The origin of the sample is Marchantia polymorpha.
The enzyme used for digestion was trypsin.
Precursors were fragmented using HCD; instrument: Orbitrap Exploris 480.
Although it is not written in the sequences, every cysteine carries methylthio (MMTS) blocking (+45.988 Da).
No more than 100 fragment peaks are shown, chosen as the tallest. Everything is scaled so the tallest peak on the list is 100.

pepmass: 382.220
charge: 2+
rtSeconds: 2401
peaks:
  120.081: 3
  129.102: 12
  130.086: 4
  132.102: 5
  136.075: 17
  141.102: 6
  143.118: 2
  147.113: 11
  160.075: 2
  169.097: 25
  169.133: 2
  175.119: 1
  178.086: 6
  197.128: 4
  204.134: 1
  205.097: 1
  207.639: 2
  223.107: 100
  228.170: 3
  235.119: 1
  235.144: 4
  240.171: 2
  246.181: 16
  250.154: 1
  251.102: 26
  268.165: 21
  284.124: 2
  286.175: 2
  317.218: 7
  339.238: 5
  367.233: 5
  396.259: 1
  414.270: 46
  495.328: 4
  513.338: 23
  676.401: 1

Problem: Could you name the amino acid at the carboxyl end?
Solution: K (lysine).

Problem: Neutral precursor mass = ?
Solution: Multiplying (m/z − 1.00728) by 2 gives a neutral mass of 762.425 Da.

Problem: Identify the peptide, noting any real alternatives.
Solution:
1. SYVPAVK (prob. 0.99)

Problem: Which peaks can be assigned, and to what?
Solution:
- a(2), 223.107
- y(4), 414.270
- b(2), 251.102
- int PA, 169.097
- y(5), 513.338
- int VPA, 268.165
- immonium Y, 136.075
- y(2), 246.181
- y(1)-H2O, 129.102
- y(1), 147.113
- y(3), 317.218
- int PA-CO, 141.102
- int VPAV, 367.233
- y(1)-NH3, 130.086
- int VP, 197.128
- y(2)-H2O, 228.170
- int VP-CO, 169.133
- y(4)++, 207.639
- y(6), 676.401
- y(4)-H2O, 396.259

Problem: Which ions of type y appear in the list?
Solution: y1, y2, y3, y4, y5 and y6.

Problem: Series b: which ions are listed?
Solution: b2.